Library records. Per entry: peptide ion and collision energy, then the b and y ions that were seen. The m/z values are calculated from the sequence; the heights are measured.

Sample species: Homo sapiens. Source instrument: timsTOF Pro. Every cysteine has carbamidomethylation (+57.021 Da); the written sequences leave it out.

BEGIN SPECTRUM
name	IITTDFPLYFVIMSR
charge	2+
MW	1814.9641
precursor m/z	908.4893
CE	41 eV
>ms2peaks
m/z: 227.1754 Int.: 77 (b2)
m/z: 262.1510 Int.: 92 (y2)
m/z: 328.2231 Int.: 72 (b3)
m/z: 393.1915 Int.: 81 (y3)
m/z: 506.2755 Int.: 27 (y4)
m/z: 544.2977 Int.: 70 (b5)
m/z: 605.3439 Int.: 22 (y5)
m/z: 691.3661 Int.: 54 (b6)
m/z: 752.4124 Int.: 39 (y6)
m/z: 788.4189 Int.: 59 (b7)
m/z: 901.5029 Int.: 57 (b8)
m/z: 915.4757 Int.: 95 (y7)
m/z: 1028.5597 Int.: 45 (y8)
m/z: 1064.5663 Int.: 33 (b9)
m/z: 1125.6125 Int.: 100 (y9)
m/z: 1272.6809 Int.: 73 (y10)
m/z: 1387.7079 Int.: 67 (y11)
m/z: 1488.7555 Int.: 40 (y12)
m/z: 1589.8032 Int.: 39 (y13)
END SPECTRUM

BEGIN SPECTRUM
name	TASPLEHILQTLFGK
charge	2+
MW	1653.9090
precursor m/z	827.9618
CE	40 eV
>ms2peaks
m/z: 204.1343 Int.: 74 (y2)
m/z: 260.1241 Int.: 67 (b3)
m/z: 351.2027 Int.: 75 (y3)
m/z: 464.2867 Int.: 76 (y4)
m/z: 565.3344 Int.: 100 (y5)
m/z: 693.3930 Int.: 61 (y6)
m/z: 736.3624 Int.: 48 (b7)
m/z: 806.4771 Int.: 50 (y7)
m/z: 849.4465 Int.: 58 (b8)
m/z: 919.5612 Int.: 19 (y8)
m/z: 962.5306 Int.: 57 (b9)
m/z: 1056.6200 Int.: 56 (y9)
m/z: 1185.6626 Int.: 37 (y10)
m/z: 1191.6368 Int.: 14 (b11)
m/z: 1304.7208 Int.: 37 (b12)
m/z: 1395.7994 Int.: 24 (y12)
END SPECTRUM

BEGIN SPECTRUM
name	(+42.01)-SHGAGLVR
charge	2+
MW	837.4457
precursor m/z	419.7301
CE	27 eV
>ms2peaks
m/z: 324.1302 Int.: 100 (b3)
m/z: 387.2714 Int.: 77 (y3)
m/z: 395.1674 Int.: 49 (b4)
m/z: 444.2929 Int.: 67 (y4)
m/z: 452.1888 Int.: 73 (b5)
m/z: 515.3300 Int.: 56 (y5)
m/z: 565.2729 Int.: 50 (b6)
m/z: 572.3515 Int.: 67 (y6)
m/z: 709.4104 Int.: 55 (y7)
END SPECTRUM

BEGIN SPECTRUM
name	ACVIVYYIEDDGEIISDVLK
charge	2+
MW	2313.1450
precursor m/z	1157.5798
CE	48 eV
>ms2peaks
m/z: 232.0750 Int.: 100 (b2)
m/z: 331.1435 Int.: 39 (b3)
m/z: 444.2275 Int.: 94 (b4)
m/z: 474.2922 Int.: 45 (y4)
m/z: 543.2960 Int.: 44 (b5)
m/z: 561.3243 Int.: 39 (y5)
m/z: 674.4083 Int.: 35 (y6)
m/z: 706.3593 Int.: 36 (b6)
m/z: 869.4226 Int.: 64 (b7)
m/z: 982.5067 Int.: 42 (b8)
m/z: 1088.5834 Int.: 47 (y10)
m/z: 1111.5492 Int.: 12 (b9)
m/z: 1332.6530 Int.: 6 (y12)
m/z: 1445.7369 Int.: 17 (y13)
END SPECTRUM

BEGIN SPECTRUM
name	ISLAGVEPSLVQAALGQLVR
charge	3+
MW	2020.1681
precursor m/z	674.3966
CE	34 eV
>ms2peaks
m/z: 442.2660 Int.: 38 (b5)
m/z: 515.3300 Int.: 52 (y4)
m/z: 541.3344 Int.: 56 (b6)
m/z: 572.3515 Int.: 100 (y5)
m/z: 670.3770 Int.: 12 (b7)
m/z: 676.4064 Int.: 71 (y13(2+))
m/z: 685.4355 Int.: 83 (y6)
m/z: 756.4727 Int.: 62 (y7)
m/z: 767.4298 Int.: 37 (b8)
m/z: 827.5098 Int.: 88 (y8)
m/z: 854.4618 Int.: 55 (b9)
m/z: 955.5684 Int.: 60 (y9)
m/z: 967.5459 Int.: 39 (b10)
m/z: 1054.6367 Int.: 40 (y10)
m/z: 1066.6143 Int.: 34 (b11)
m/z: 1254.7528 Int.: 30 (y12)
END SPECTRUM

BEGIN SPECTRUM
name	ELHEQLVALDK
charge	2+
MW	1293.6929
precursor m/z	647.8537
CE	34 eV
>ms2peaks
m/z: 262.1397 Int.: 59 (y2)
m/z: 375.2238 Int.: 15 (y3)
m/z: 380.1928 Int.: 100 (b3)
m/z: 446.2609 Int.: 41 (y4)
m/z: 509.2354 Int.: 94 (b4)
m/z: 545.3293 Int.: 63 (y5)
m/z: 637.2940 Int.: 31 (b5)
m/z: 750.3781 Int.: 57 (b6)
m/z: 786.4720 Int.: 6 (y7)
m/z: 849.4465 Int.: 36 (b7)
m/z: 915.5146 Int.: 33 (y8)
m/z: 920.4836 Int.: 67 (b8)
END SPECTRUM

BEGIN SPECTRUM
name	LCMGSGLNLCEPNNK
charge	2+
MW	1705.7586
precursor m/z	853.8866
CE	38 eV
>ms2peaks
m/z: 261.1557 Int.: 62 (y2)
m/z: 274.1220 Int.: 34 (b2)
m/z: 405.1625 Int.: 50 (b3)
m/z: 462.1839 Int.: 47 (b4)
m/z: 472.2514 Int.: 63 (y4)
m/z: 549.2159 Int.: 49 (b5)
m/z: 601.2940 Int.: 74 (y5)
m/z: 606.2374 Int.: 48 (b6)
m/z: 719.3215 Int.: 51 (b7)
m/z: 761.3246 Int.: 65 (y6)
m/z: 833.3644 Int.: 50 (b8)
m/z: 874.4088 Int.: 100 (y7)
m/z: 946.4485 Int.: 22 (b9)
m/z: 988.4517 Int.: 37 (y8)
m/z: 1101.5358 Int.: 26 (y9)
m/z: 1158.5571 Int.: 44 (y10)
m/z: 1235.5217 Int.: 35 (b11)
m/z: 1245.5892 Int.: 34 (y11)
m/z: 1302.6107 Int.: 27 (y12)
m/z: 1433.6511 Int.: 61 (y13)
END SPECTRUM

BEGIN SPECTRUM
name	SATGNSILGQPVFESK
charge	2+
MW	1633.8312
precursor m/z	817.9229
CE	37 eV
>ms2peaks
m/z: 363.1874 Int.: 45 (y3)
m/z: 510.2558 Int.: 39 (y4)
m/z: 518.2205 Int.: 29 (b6)
m/z: 609.3243 Int.: 61 (y5)
m/z: 631.3046 Int.: 55 (b7)
m/z: 706.3770 Int.: 100 (y6)
m/z: 744.3887 Int.: 6 (b8)
m/z: 801.4101 Int.: 13 (b9)
m/z: 834.4356 Int.: 39 (y7)
m/z: 891.4570 Int.: 45 (y8)
m/z: 929.4687 Int.: 33 (b10)
m/z: 1004.5411 Int.: 22 (y9)
m/z: 1117.6252 Int.: 13 (y10)
m/z: 1375.7216 Int.: 35 (y13)
END SPECTRUM

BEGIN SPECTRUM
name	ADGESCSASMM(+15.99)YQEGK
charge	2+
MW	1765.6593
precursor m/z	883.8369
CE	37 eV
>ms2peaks
m/z: 333.1768 Int.: 77 (y3)
m/z: 373.1354 Int.: 78 (b4)
m/z: 460.1674 Int.: 83 (b5)
m/z: 461.2354 Int.: 98 (y4)
m/z: 620.1981 Int.: 83 (b6)
m/z: 624.2988 Int.: 100 (y5)
m/z: 771.3342 Int.: 69 (y6)
m/z: 778.2672 Int.: 94 (b8)
m/z: 865.2993 Int.: 51 (b9)
m/z: 902.3746 Int.: 81 (y7)
m/z: 989.4067 Int.: 43 (y8)
m/z: 1060.4438 Int.: 30 (y9)
m/z: 1147.4758 Int.: 28 (y10)
m/z: 1306.4385 Int.: 34 (b12)
END SPECTRUM